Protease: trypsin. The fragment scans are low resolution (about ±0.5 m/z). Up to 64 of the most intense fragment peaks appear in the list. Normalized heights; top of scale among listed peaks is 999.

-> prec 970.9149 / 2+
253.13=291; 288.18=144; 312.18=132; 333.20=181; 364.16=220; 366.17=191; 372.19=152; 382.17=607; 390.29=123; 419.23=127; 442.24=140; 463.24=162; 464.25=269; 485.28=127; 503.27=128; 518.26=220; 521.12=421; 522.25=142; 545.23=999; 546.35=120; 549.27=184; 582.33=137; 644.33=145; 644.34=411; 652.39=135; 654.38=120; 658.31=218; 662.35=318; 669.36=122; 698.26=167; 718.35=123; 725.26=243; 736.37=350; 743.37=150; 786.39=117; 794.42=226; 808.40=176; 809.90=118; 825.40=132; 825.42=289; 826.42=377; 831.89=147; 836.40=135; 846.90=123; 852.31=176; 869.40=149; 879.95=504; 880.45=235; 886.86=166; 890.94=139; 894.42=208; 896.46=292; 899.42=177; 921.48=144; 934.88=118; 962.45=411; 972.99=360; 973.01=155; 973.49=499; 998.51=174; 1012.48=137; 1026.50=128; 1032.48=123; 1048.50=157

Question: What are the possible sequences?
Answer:
- FANESLYSNEQLYESM(ox) [99%]

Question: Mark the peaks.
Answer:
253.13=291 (y2); 288.18=144 (unassigned); 312.18=132 (unassigned); 333.20=181 (b3); 364.16=220 (y3-H2O); 366.17=191 (unassigned); 372.19=152 (unassigned); 382.17=607 (y3); 390.29=123 (unassigned); 419.23=127 (unassigned); 442.24=140 (unassigned); 463.24=162 (unassigned); 464.25=269 (unassigned); 485.28=127 (unassigned); 503.27=128 (unassigned); 518.26=220 (unassigned); 521.12=421 (unassigned); 522.25=142 (unassigned); 545.23=999 (y4); 546.35=120 (y4 isotope); 549.27=184 (b5); 582.33=137 (unassigned); 644.33=145 (unassigned); 644.34=411 (b6-H2O); 652.39=135 (unassigned); 654.38=120 (unassigned); 658.31=218 (y5); 662.35=318 (b6); 669.36=122 (unassigned); 698.26=167 (unassigned); 718.35=123 (unassigned); 725.26=243 (unassigned); 736.37=350 (unassigned); 743.37=150 (unassigned); 786.39=117 (y6); 794.42=226 (unassigned); 808.40=176 (b7-NH3); 809.90=118 (unassigned); 825.40=132 (unassigned); 825.42=289 (b7); 826.42=377 (unassigned); 831.89=147 (unassigned); 836.40=135 (unassigned); 846.90=123 (unassigned); 852.31=176 (unassigned); 869.40=149 (unassigned); 879.95=504 (unassigned); 880.45=235 (unassigned); 886.86=166 (unassigned); 890.94=139 (unassigned); 894.42=208 (b8-H2O); 896.46=292 (unassigned); 899.42=177 (unassigned); 921.48=144 (unassigned); 934.88=118 (unassigned); 962.45=411 (unassigned); 972.99=360 (unassigned); 973.01=155 (unassigned); 973.49=499 (unassigned); 998.51=174 (unassigned); 1012.48=137 (y8-NH3); 1026.50=128 (b9); 1032.48=123 (unassigned); 1048.50=157 (unassigned)